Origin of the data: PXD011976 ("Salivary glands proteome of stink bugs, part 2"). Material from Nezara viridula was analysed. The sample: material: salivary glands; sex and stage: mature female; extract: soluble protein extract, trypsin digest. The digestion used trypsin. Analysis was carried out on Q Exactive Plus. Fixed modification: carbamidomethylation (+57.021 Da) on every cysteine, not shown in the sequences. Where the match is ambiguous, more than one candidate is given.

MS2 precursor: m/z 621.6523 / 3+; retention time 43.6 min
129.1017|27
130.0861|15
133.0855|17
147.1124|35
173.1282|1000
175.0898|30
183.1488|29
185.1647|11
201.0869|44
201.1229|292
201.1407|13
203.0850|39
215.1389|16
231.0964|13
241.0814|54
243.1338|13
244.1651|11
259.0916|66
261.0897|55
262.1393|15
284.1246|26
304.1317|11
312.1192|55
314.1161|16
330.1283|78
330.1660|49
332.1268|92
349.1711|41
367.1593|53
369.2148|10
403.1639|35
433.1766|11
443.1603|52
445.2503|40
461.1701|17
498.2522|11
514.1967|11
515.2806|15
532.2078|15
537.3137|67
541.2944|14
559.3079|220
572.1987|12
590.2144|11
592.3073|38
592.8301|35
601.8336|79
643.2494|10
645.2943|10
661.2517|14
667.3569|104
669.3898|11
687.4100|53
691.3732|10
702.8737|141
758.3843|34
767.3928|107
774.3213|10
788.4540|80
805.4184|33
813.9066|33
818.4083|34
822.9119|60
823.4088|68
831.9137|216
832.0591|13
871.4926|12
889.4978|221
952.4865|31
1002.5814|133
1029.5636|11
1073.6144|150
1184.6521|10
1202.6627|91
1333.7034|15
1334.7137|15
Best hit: SLEEAMEALTTKPLSDK (prob. 99%)
Mods: none; Formula: C79H135N19O30S; Error: +0.4 ppm; Matched intensity: 87%; Backbone bonds with an ion: 13 of 16; Source protein: dihydrofolate reductase (NEZAVI_LOCUS10280, A0A9P0HFR8); Neutral mass: 1861.935 Da
Marked peaks:
y1-H2O: 129.1017
y1-NH3: 130.0861
y1: 147.1124
a2: 173.1282
y3(2+): 175.0898
internal-EA: 201.0869
b2: 201.1229
internal-AM: 203.0850
internal-LT: 215.1389
internal-EE-CO: 231.0964
internal-EE-H2O: 241.0814
internal-LE: 243.1338
internal-EE: 259.0916
internal-ME: 261.0897
y2: 262.1393
internal-EEA-H2O: 312.1192
internal-EAM-H2O: 314.1161
internal-EEA: 330.1283
b3: 330.1660
internal-EAM: 332.1268
y3: 349.1711
internal-AMEA: 403.1639
y8(2+): 445.2503
internal-EEAM: 461.1701
y10(2+): 537.3137
y5-H2O: 541.2944
y5: 559.3079
y11-H2O(2+): 592.8301
y11(2+): 601.8336
y12(2+): 667.3569
y6-H2O: 669.3898
y13(2+): 702.8737
y14-H2O(2+): 758.3843
y14(2+): 767.3928
y7: 788.4540
y15-H2O(2+): 822.9119
y15-NH3(2+): 823.4088
y15(2+): 831.9137
y8-H2O: 871.4926
y8: 889.4978
y9: 1002.5814
y10: 1073.6144
y11-H2O: 1184.6521
y11: 1202.6627
y12: 1333.7034
y12 M+1: 1334.7137
Likely interfering peptide: GSFFNVFNSPK (2+), giving y2 244.1651, y5 592.3073, y6 691.3732, y7 805.4184, y8 952.4865